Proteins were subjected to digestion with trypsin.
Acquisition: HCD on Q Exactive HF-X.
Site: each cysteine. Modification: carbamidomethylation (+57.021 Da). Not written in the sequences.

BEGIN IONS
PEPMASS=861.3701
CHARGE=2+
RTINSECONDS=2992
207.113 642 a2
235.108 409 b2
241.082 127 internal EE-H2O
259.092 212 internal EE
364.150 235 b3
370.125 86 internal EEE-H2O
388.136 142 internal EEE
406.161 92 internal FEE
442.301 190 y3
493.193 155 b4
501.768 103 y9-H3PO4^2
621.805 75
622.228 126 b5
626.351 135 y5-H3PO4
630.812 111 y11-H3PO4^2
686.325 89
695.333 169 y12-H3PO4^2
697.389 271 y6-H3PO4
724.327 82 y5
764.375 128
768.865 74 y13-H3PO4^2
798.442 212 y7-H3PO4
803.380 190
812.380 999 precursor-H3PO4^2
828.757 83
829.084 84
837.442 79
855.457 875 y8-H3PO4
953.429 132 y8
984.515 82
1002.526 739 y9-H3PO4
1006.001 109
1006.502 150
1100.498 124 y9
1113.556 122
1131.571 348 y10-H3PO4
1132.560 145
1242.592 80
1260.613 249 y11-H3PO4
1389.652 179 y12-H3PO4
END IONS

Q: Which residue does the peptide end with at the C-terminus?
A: R, arginine.

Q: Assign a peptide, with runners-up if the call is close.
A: SFEEEFGTAS(ph)DK(+4)ER(+6) - 99%